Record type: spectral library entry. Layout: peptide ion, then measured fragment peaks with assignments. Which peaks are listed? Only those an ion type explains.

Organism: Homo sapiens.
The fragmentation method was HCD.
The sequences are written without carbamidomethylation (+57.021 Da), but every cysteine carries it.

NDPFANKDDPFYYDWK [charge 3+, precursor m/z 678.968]
'120.080' '60' = immonium F
'129.102' '59' = y1-H2O
'130.085' '14' = y1-NH3
'136.075' '32' = immonium Y
'147.112' '26' = y1
'159.090' '27' = immonium W
'202.081' '41' = a2
'212.066' '6' = b2-H2O
'213.049' '10' = b2-NH3
'230.076' '45' = b2
'316.163' '22' = y2-NH3
'327.129' '12' = b3
'333.190' '100' = y2
'408.190' '4' = int(PFY)
'430.206' '11' = y3-H2O
'442.159' '8' = int(YYD)
'448.216' '20' = y3
'509.736' '13' = y7 2+
'611.275' '29' = y4
'686.279' '16' = int(PFYYD)
'737.314' '8' = y11-NH3 2+
'770.342' '6' = b7-NH3
'774.340' '35' = y5
'781.348' '9' = y12 2+
'854.881' '10' = y13 2+
'855.375' '15' = y13 2+ 13C
'903.402' '18' = y14 2+
'921.407' '13' = y6
'1018.460' '38' = y7
'1133.489' '8' = y8
'1248.515' '10' = y9
'1376.612' '6' = y10
'1473.619' '8' = y11-NH3
Probability correct: 0.99